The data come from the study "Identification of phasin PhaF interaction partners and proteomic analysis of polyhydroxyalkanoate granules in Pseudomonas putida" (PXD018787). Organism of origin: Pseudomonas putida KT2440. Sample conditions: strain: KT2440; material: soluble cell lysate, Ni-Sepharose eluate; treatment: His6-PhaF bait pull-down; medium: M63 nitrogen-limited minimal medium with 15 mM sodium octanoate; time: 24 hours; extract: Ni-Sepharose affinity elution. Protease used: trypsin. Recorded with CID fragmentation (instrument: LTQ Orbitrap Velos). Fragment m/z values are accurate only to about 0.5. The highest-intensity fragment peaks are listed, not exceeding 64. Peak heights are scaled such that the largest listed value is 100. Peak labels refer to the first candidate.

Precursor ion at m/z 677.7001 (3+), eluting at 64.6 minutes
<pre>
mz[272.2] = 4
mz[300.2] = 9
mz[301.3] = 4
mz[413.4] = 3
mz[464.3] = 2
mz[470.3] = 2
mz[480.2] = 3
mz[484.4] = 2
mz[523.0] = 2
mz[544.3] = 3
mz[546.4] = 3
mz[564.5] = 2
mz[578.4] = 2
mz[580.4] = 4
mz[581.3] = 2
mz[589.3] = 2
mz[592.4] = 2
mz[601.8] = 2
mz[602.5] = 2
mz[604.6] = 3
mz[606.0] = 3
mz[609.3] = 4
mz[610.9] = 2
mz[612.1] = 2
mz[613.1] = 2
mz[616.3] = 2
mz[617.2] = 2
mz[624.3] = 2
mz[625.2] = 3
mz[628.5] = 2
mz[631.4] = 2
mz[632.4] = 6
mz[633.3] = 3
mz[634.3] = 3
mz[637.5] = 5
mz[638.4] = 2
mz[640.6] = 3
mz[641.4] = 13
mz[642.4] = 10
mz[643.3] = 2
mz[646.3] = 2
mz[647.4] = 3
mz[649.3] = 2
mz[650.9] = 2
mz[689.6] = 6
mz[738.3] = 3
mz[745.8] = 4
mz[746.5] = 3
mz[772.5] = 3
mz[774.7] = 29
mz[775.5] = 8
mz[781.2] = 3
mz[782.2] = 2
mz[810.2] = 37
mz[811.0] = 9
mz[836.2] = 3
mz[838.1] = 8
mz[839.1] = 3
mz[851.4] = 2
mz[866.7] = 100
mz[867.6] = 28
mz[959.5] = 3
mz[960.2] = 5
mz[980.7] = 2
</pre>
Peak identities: {"y5": 544.3, "y7": 772.5, "y9^2": 523.0, "y10^2": 604.6, "y12^2": 689.6, "y14^2": 774.7, "y15^2": 810.2, "y16^2": 866.7, "b2": 300.2, "b3": 413.4, "b4": 484.4, "y6-18": 641.4, "a2": 272.2}
Possible identities:
  IWLAGLGIYSK(+57.02)IDQDGPK | about even
  IWLAGLGIYSKID(+57.02)QDGPK | less likely
The fragments leave the site open.
Measured neutral mass: 2030.078 Da